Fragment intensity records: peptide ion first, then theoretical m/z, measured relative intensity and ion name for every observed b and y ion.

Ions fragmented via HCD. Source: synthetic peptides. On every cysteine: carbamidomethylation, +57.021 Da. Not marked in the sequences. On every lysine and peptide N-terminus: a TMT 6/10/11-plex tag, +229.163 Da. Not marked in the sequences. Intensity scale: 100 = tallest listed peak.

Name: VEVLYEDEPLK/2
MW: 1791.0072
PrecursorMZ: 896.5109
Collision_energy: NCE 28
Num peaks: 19
329.239 43 b(1)
376.276 52 y(1)
458.281 53 b(2)
489.360 4 y(2)
557.350 56 b(3)
586.413 100 y(3)
670.434 59 b(4)
715.455 82 y(4)
830.482 25 y(5)
833.497 25 b(5)
959.525 21 y(6)
962.540 19 b(6)
1077.567 56 b(7)
1122.588 28 y(7)
1206.609 34 b(8)
1235.672 19 y(8)
1334.740 9 y(9)
1416.746 6 b(10)
1463.783 12 y(10)

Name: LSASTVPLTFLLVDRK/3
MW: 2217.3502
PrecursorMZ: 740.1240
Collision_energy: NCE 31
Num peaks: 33
266.692 100 y(2)^2
324.206 1 y(3)^2
343.254 29 b(1)
373.740 1 y(4)^2
376.276 11 y(1)
430.286 12 b(2)
486.824 3 y(6)^2
501.323 8 b(3)
532.377 5 y(2)
560.358 4 y(7)^2
588.355 6 b(4)
610.882 3 y(8)^2
647.404 3 y(3)
667.424 1 y(9)^2
689.403 13 b(5)
715.950 35 y(10)^2
746.472 4 y(4)
765.484 6 y(11)^2
788.472 45 b(6)
816.008 8 y(12)^2
859.524 24 y(13)^2
895.043 14 y(14)^2
922.048 6 b(15)^2
938.559 56 y(15)^2
972.640 4 y(6)
998.608 4 b(8)
1099.656 4 b(9)
1119.709 4 y(7)
1246.724 2 b(10)
1333.840 2 y(9)
1359.808 3 b(11)
1430.893 20 y(10)
1686.988 15 b(14)

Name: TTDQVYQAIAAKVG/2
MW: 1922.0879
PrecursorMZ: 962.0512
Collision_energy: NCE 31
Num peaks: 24
331.218 12 b(1)
432.266 7 b(2)
532.366 28 y(3)
547.292 76 b(3)
603.403 25 y(4)
674.440 40 y(5)
675.351 22 b(4)
746.422 6 y(12)^2
774.419 35 b(5)
787.524 19 y(6)
858.561 21 y(7)
875.001 100 b(12)^2
924.535 79 b(13)^2
937.483 21 b(6)
986.620 18 y(8)
1065.541 23 b(7)
1136.578 23 b(8)
1149.683 30 y(9)
1248.751 9 y(10)
1249.663 19 b(9)
1320.700 13 b(10)
1376.810 28 y(11)
1391.737 8 b(11)
1491.837 4 y(12)

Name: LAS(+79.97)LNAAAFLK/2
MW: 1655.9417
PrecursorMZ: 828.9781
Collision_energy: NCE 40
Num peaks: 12
343.254 100 b(1)
376.276 70 y(1)
414.291 28 b(2)
489.360 35 y(2)
636.428 27 y(3)
707.465 21 y(4)
778.502 15 y(5)
808.417 2 b(5)
849.540 13 y(6)
879.454 2 b(6)
963.582 11 y(7)
1076.667 6 y(8)